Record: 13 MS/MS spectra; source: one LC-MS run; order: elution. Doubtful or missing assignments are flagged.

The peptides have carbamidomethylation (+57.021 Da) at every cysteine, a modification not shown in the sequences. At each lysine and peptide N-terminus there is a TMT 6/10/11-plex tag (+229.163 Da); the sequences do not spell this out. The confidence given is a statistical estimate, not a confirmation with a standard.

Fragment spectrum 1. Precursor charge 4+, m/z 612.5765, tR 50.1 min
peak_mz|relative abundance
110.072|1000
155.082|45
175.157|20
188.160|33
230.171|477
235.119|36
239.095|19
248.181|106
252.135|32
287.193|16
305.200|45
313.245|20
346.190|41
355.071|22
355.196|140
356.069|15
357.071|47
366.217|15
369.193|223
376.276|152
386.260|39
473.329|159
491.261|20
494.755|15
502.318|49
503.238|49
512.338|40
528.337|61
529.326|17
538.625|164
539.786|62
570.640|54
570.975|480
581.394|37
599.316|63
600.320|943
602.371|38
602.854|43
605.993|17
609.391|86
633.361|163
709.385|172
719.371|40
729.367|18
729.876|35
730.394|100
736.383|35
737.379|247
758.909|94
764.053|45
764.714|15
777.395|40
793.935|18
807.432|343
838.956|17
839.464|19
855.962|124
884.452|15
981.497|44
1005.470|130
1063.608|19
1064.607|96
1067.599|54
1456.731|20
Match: TCSAIACGIPGRDGRDGPK selected as M+1
Confidence in the match: 35%
Ions assigned: cleaved tag 230.171 | y1 376.276 | y2 473.329 | y3-H2O 512.338 | y13+++ 538.625 | b12++ 737.379 | y13++ 807.432 | b12-NH3 1456.731

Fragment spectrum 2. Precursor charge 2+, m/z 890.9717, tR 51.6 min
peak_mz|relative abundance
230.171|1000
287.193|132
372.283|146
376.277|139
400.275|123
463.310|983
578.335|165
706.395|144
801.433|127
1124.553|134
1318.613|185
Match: GIQESTTEQN[+0.9840]SK
Confidence in the match: 99%
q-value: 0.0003; Residues whose order the peaks leave open: Q3-E4, S5-E8
Ions assigned: cleaved tag 230.171 | b1 287.193 | a2 372.283 | y1 376.277 | b2 400.275 | y2 463.310 | y3 578.335 | y4 706.395 | y8 1124.553 | b10 1318.613

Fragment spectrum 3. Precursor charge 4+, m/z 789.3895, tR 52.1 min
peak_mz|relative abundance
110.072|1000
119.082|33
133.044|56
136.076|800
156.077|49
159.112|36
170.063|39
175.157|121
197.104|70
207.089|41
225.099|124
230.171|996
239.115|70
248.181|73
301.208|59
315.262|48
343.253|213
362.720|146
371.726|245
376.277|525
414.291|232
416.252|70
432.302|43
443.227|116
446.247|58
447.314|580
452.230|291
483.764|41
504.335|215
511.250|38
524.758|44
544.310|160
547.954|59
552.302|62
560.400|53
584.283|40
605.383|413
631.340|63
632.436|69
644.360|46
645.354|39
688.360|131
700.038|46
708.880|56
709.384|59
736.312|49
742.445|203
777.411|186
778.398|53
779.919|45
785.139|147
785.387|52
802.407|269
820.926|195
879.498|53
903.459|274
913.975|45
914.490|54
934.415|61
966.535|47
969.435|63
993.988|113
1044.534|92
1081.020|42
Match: WQSGNTYTCSVSHEALHSHHTQK selected as M+1
Confidence in the match: 99%
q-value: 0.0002; Residues whose order the peaks leave open: S10-V11
Ions assigned: imm H 110.072 | imm C(cam) 133.044 | imm Y 136.076 | int SH-CO 197.104 | int SH-H2O 207.089 | int SH 225.099 | cleaved tag 230.171 | int HT 239.115 | y4-H2O++ 362.720 | y4++ 371.726 | y1 376.277 | b1 416.252 | y6++ 483.764 | y2 504.335 | b2 544.310 | y7++ 552.302 | y3 605.383 | b3 631.340 | y9++ 644.360 | b4 688.360 | y10++ 708.880 | y10++ iso1 709.384 | y4 742.445 | y11++ 777.411 | b5-NH3 785.387 | b5 802.407 | y12++ 820.926 | y5 879.498 | b6 903.459 | y14++ 913.975 | y6 966.535 | b15++ 969.435 | y15++ 993.988 | y16++ 1044.534

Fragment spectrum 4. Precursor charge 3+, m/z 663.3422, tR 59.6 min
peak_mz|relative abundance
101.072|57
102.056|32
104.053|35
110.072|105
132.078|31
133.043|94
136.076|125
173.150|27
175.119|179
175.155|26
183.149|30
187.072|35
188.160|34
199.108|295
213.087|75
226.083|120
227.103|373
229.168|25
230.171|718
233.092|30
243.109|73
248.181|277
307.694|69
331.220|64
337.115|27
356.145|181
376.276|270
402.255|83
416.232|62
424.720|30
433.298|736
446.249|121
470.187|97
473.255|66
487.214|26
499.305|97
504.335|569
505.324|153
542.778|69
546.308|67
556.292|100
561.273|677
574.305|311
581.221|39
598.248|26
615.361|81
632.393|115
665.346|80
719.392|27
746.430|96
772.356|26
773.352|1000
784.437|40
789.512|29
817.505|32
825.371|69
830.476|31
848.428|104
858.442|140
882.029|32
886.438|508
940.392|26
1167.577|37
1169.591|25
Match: TDDPDLPEENQAGK selected as M+1
Confidence in the match: 99%
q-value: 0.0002; Residues whose order the peaks leave open: P7-E9
Ions assigned: imm Q 101.072 | imm E 102.056 | int PE-CO 199.108 | int DP 213.087 | int PE 227.103 | cleaved tag 230.171 | int NQ 243.109 | b1 331.220 | int PEE 356.145 | y1 376.276 | y2 433.298 | b2 446.249 | int PEEN 470.187 | y3 504.335 | y8-NH3++ 542.778 | b3 561.273 | int PEENQ 598.248 | y4-NH3 615.361 | y4 632.393 | y10++ 665.346 | y5 746.430 | b5 773.352 | a6 858.442 | b6 886.438

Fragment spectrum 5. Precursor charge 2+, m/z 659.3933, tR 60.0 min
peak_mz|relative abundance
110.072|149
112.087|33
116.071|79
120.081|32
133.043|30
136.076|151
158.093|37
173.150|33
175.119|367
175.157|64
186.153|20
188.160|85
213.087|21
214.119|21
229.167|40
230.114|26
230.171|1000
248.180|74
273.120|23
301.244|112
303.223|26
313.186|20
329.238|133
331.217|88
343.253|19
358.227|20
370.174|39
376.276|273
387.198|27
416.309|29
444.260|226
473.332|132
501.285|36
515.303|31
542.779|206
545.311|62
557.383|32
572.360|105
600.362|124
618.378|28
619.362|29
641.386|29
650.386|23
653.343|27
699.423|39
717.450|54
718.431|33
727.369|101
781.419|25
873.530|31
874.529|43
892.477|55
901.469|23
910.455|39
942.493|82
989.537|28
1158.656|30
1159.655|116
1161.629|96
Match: VDGVVQN[+0.9840]K
Confidence in the match: 85%
Not ruled out: VDGVVQ[+0.9840]NK, probability 10%
Residues whose order the peaks leave open: Q6-N7
Ions assigned (top candidate): cleaved tag 230.171 | a1 301.244 | b1 329.238 | y1 376.276 | b2 444.260 | b3 501.285 | a4 572.360 | b4 600.362 | y3 619.362 | parent-H2O++ 650.386 | b5 699.423 | y4 718.431 | y6 874.529 | b7 942.493 | y7 989.537

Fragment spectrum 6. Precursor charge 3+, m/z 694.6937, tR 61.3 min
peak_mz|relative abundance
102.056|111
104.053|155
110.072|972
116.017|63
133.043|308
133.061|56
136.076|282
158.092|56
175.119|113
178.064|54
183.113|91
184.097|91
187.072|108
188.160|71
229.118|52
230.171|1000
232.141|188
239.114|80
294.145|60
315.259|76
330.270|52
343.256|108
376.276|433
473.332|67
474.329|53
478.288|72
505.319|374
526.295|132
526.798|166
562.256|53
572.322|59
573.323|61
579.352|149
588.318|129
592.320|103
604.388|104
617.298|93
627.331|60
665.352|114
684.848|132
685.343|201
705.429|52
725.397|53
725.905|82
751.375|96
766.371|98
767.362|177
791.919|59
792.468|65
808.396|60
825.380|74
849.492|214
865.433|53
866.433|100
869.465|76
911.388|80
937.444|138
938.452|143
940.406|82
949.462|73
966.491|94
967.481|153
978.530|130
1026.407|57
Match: FTCQ[+0.9840]VTHEGSTVEK
Confidence in the match: 99%
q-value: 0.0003; Residues whose order the peaks leave open: F1-T2, C3-Q4
Ions assigned: imm E 102.056 | imm H 110.072 | imm C(cam) 133.043 | cleaved tag 230.171 | y1 376.276 | b2 478.288 | y2 505.319 | y3 604.388 | b8++ 617.298 | y4 705.429 | b4 767.362 | y5 792.468 | y6 849.492 | b5 866.433 | b6-H2O 949.462 | b6 967.481 | y7 978.530

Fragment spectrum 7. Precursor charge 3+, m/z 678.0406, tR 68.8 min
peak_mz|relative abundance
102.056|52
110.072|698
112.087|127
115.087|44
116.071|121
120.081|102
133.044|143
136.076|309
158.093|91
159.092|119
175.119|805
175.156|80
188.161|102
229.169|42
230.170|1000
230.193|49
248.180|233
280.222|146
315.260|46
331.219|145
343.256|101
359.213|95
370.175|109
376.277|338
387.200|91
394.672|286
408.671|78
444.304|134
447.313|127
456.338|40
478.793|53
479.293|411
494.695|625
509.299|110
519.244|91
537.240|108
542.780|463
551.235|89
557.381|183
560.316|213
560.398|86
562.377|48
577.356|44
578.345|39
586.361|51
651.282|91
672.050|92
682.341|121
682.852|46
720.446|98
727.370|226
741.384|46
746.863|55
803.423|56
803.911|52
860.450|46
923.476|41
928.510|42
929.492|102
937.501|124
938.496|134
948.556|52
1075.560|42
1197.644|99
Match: TIIYLN[+0.9840]SNRPSGVPDR
Confidence in the match: 98%
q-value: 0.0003; Residues whose order the peaks leave open: L5-N6, S7-R9, P10-V13, P14-D15
Ions assigned: imm R-NH3 112.087 | imm Y 136.076 | y1-NH3 158.093 | y1 175.119 | cleaved tag 230.170 | b1 331.219 | y3-NH3 370.175 | y3 387.200 | b2 444.304 | y10++ 542.780 | b3 557.381 | b4 720.446 | y7 727.370 | b15++ 929.492 | b6 948.556

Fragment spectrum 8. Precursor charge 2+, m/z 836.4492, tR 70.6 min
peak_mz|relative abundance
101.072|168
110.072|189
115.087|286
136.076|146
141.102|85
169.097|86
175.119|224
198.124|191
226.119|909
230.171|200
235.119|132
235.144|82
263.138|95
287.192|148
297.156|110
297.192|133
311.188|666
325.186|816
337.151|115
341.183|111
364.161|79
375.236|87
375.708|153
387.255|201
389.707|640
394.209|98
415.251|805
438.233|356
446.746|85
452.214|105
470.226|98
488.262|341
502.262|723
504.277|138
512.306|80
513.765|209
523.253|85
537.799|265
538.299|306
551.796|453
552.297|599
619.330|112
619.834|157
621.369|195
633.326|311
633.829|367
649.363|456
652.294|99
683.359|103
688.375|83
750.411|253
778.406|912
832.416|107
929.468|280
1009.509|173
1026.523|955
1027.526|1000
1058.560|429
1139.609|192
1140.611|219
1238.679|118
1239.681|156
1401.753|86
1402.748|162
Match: RNNRTAGCSHIR selected as M+1
Confidence in the match: 25%
Not ruled out: GQNGEWTIPRQR selected as M+1, probability 15%
Ions assigned (top candidate): imm H 110.072 | y1 175.119 | cleaved tag 230.171

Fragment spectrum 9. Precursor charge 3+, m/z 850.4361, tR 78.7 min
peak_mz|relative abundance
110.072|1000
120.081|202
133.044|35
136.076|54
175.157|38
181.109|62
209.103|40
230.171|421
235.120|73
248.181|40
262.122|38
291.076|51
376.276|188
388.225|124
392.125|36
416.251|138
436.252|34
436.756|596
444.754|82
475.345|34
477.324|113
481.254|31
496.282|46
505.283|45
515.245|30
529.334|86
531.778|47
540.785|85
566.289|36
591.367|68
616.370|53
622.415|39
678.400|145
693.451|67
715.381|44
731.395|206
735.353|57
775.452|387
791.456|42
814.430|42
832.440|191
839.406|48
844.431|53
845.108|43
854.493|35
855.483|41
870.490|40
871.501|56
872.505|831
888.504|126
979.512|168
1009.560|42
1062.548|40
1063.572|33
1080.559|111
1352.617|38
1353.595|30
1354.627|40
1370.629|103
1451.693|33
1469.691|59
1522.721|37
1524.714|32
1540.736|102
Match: WLSETFTCN[+0.9840]VAHPPSNTK selected as M+1
Confidence in the match: 85%
Residues whose order the peaks leave open: E4-A11
Ions assigned: imm H 110.072 | imm F 120.081 | imm C(cam) 133.044 | int AH-CO 181.109 | int AH 209.103 | cleaved tag 230.171 | int HP 235.120 | y1 376.276 | b1 416.251 | y6++ 436.756 | y2 477.324 | y7-H2O++ 496.282 | y7++ 505.283 | b2 529.334 | y3 591.367 | b3 616.370 | y4 678.400 | y5 775.452 | parent-NH3+++ 844.431 | y6-H2O 854.493 | y6-NH3 855.483 | y6 872.505 | y7 1009.560 | y8-NH3 1063.572 | b11-NH3 1522.721

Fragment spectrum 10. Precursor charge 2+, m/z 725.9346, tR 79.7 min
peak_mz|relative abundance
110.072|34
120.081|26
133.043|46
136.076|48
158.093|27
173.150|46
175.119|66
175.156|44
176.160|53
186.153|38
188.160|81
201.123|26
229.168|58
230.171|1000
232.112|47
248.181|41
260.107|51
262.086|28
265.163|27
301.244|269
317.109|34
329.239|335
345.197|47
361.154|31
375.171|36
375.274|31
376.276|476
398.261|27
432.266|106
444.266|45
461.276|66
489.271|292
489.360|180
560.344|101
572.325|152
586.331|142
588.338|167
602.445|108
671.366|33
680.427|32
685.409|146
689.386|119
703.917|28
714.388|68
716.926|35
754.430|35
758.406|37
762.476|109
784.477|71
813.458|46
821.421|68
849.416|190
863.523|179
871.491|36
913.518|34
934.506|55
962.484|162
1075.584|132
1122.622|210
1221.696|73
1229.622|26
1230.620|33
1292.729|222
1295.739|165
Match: VN[+0.9840]IEFELK
Confidence in the match: 55%
Ions assigned: imm F 120.081 | cleaved tag 230.171 | a1 301.244 | b1 329.239 | y1 376.276 | b2 444.266 | y2 489.360 | parent-H2O++ 716.926 | b7 1075.584 | y7 1122.622

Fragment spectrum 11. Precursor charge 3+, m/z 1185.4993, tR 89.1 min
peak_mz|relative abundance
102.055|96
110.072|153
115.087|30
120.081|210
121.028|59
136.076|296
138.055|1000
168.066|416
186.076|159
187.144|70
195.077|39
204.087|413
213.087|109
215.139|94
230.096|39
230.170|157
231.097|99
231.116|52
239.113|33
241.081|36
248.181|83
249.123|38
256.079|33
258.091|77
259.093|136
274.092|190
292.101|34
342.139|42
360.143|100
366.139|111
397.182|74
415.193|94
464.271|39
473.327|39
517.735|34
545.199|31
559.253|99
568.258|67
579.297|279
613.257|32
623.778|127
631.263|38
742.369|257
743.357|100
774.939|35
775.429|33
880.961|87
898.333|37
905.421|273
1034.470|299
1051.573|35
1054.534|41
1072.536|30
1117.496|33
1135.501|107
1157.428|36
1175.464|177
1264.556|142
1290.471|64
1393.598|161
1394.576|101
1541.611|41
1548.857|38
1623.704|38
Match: AYDYYETEEFTIEEYSDPCSAESEHTSA selected as M+2
Confidence in the match: 90%
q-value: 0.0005; Residues whose order the peaks leave open: A1-Y2, F10-S16, P18-E22, S23-E24, H25-A28
Ions assigned: imm E 102.055 | imm H 110.072 | imm F 120.081 | imm Y 136.076 | cleaved tag 230.170 | y4-H2O 397.182 | y4 415.193 | b2 464.271 | int PCSAE 545.199 | b3 579.297 | y6-H2O 613.257 | y6 631.263 | b4 742.369 | b5 905.421 | b6 1034.470 | b7-H2O 1117.496 | b7 1135.501 | y11 1175.464 | b8 1264.556 | y12 1290.471 | b9 1393.598 | b11-H2O 1623.704

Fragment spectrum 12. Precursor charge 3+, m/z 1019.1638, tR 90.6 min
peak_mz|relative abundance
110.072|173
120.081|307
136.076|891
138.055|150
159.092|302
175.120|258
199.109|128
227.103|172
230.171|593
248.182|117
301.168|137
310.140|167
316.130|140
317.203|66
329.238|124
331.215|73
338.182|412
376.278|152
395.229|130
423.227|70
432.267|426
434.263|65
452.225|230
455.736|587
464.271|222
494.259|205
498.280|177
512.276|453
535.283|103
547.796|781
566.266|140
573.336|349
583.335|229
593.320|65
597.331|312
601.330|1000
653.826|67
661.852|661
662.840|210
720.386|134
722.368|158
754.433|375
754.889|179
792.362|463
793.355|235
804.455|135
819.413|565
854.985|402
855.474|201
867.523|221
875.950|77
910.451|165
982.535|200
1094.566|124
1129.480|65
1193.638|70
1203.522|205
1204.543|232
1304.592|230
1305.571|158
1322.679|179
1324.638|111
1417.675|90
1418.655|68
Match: SFHPPDIAVEWEITGQPEPENNYR selected as M+1
Confidence in the match: 75%
Not ruled out: SFHPPDIAVEWEITGQ[+0.9840]PEPENNYR, probability 15%
Ions assigned (top candidate): imm H 110.072 | imm F 120.081 | imm Y 136.076 | imm W 159.092 | y1 175.120 | int PE-CO 199.109 | int PE 227.103 | cleaved tag 230.171 | b3++ 301.168 | int PPD 310.140 | int EW 316.130 | b1 317.203 | y2 338.182 | y3 452.225 | b6++ 455.736 | b2 464.271 | int PPDIA 494.259 | b7++ 512.276 | b8++ 547.796 | y4 566.266 | a3 573.336 | b9++ 597.331 | b3 601.330 | b10++ 661.852 | b11++ 754.889 | y6 792.362 | b12++ 819.413 | b13++ 875.950 | b6 910.451 | b8 1094.566 | y9-NH3 1129.480 | b9 1193.638 | y10 1203.522 | y11 1304.592 | b10 1322.679 | y12 1417.675

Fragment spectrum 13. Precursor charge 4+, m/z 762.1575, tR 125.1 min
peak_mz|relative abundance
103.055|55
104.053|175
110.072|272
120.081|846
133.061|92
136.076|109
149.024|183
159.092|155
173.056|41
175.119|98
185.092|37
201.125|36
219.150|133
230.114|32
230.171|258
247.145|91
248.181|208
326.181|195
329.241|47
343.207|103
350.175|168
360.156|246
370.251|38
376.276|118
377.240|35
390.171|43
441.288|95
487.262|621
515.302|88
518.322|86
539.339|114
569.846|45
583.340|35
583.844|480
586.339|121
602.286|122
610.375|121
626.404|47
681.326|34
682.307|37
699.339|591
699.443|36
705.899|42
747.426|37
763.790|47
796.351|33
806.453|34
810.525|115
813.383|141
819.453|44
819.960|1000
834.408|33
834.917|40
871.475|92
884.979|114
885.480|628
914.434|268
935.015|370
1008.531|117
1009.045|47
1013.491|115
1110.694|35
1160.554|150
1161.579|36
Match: FFKPGMPFDLM[+15.9949]VFVTNPDGSPAR selected as M+1
Confidence in the match: 90%
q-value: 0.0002; Residues whose order the peaks leave open: F2-K3, P4-G5, P7-F8, D9-L10, M11-V12, G19-S20, P21-A22
Ions assigned: imm M 104.053 | imm F 120.081 | int DG 173.056 | y1 175.119 | int SP 185.092 | int VT 201.125 | int VF-CO 219.150 | cleaved tag 230.171 | int VF 247.145 | y3-NH3 326.181 | y3 343.207 | y7++ 350.175 | int PFD 360.156 | b1 377.240 | b3++ 441.288 | y5 487.262 | b5++ 518.322 | b6++ 583.844 | y6 602.286 | y7-H2O 681.326 | y7-NH3 682.307 | y7 699.339 | b8++ 705.899 | y8-NH3 796.351 | y8 813.383 | b10++ 819.960 | b11-NH3++ 884.979 | b11-NH3++ iso1 885.480 | y9 914.434 | y10 1013.491 | y11 1160.554

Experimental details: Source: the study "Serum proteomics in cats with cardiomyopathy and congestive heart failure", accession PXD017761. The biological material was derived from Felis catus. The sample: material: serum. The digestion used trypsin. MS/MS acquired on Q Exactive.